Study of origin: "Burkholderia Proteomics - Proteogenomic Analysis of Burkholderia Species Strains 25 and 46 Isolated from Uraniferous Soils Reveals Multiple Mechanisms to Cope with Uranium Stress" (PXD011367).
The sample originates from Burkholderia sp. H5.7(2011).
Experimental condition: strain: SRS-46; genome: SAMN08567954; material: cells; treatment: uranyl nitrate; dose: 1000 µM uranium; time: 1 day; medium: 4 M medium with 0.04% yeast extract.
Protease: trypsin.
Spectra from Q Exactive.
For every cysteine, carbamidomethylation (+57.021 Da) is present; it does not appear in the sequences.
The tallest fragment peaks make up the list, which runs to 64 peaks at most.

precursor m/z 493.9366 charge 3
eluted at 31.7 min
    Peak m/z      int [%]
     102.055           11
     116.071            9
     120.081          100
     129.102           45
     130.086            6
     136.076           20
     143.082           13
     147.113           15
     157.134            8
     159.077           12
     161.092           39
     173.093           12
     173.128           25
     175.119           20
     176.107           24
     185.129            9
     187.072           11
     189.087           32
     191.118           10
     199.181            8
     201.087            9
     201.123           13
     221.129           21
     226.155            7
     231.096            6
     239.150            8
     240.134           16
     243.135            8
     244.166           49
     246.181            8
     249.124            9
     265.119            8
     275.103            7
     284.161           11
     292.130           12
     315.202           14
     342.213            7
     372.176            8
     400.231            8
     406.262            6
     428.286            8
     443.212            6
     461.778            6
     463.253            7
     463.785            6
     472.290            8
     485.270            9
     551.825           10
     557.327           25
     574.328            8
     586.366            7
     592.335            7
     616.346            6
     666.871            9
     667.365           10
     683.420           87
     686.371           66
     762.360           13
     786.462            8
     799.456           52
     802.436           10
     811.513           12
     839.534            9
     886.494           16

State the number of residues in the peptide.
12 residues long.

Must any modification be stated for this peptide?
None to report.

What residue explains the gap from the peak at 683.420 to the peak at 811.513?
Measured gap 128.093 versus residue mass 128.095: a match to lysine (K).

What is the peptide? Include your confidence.
  FTEYQKPGLLQR (99%)

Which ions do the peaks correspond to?
mz,ion
102.055,imm E
120.081,imm F
136.076,imm Y
175.119,y1
221.129,a2
249.124,b2
342.213,y6²⁺
406.262,y7²⁺
461.778,y8-NH3²⁺
551.825,y9²⁺
586.366,y5
616.346,y10²⁺
666.871,y11²⁺
683.420,y6
811.513,y7

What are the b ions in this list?
b2.

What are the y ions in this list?
y1, y5, y6, y7, y9, y10 and y11.

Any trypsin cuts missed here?
Missed sites: 0.